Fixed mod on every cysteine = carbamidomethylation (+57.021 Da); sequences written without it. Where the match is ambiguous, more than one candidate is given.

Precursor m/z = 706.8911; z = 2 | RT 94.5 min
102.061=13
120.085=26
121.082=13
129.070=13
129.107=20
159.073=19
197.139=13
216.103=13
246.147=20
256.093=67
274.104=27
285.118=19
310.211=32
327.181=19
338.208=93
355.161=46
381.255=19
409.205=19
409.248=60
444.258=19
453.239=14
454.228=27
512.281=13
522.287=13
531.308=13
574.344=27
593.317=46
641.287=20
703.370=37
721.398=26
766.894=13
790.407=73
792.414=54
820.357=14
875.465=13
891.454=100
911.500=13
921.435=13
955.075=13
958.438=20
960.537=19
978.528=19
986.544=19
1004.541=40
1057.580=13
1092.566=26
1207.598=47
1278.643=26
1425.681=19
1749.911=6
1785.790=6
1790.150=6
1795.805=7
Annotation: y_6 (703.370); y_7 (790.407); y_8 (891.454); y_9 (1004.541); b_3 (338.208); b_4 (409.248); a_3 (310.211)
Candidate peptides:
* (-17.03)-QLLALTSELSQAR (prob. 90%)
Modifications: cyclisation to pyroglutamate on the N-terminus; Elemental formula: C61H105N17O21; Theoretical neutral mass: 1411.7671 Da; Mass error: +0.4 ppm; Intensity explained: 31%; Bond coverage: 5 of 12; Measured neutral mass: 1411.768 Da

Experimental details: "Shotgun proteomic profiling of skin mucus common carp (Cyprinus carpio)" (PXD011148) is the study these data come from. The sample analysed here came from Cyprinus carpio. The sample: material: skin mucus; treatment: non-exposed control; group: non-exposed control. Protein cleavage by trypsin. Tandem mass spectra were obtained on TripleTOF 5600.